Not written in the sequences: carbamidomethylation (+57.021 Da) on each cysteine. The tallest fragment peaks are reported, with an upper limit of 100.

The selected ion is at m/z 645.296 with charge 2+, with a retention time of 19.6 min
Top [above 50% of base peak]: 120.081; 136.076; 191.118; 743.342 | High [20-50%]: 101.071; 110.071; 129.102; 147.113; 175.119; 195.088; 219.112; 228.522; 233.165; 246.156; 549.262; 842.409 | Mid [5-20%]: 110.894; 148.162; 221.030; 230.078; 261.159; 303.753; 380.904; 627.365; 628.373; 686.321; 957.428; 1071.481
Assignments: {"y1 +R": 175.119, "y2 +A": 246.156, "y5 +SSE": 549.262, "y6 +H": 686.321, "y7 +G": 743.342, "y8 +V": 842.409, "y9 +D": 957.428, "y10 +N": 1071.481, "b2 +AF": 219.112, "a2": 191.118, "internal GH": 195.088, "internal ND": 230.078, "imm H": 110.071, "imm F": 120.081}
Best candidate: AFNDVGHSSEAR
ID confidence: 0.99
Lower-ranked matches: n/a
Elemental formula: C53H80N18O20
Calculated monoisotopic mass: 1288.5796 Da
Backbone bonds with an ion: 8 of 11
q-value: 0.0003
Neutral mass: 1288.577 Da

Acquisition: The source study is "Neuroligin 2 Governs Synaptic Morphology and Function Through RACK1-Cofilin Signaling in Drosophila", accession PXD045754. In terms of species, the sample is from Drosophila melanogaster. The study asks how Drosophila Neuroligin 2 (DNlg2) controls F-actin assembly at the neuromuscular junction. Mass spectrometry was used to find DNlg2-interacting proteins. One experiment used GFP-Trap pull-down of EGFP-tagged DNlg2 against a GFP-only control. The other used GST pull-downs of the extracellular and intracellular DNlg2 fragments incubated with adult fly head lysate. Pull-down of protein complexes from Drosophila adult head lysates with GFP-Trap agarose or GST antibody plus Protein A/G agarose; trypsin digestion; LC-MS/MS on Q Exactive; searched against UniProt Drosophila proteins. Recorded for this sample: extract: affinity pull-down. The peptides come from proteins digested with trypsin. The fragmentation method was HCD, and the measurements were made on Q Exactive.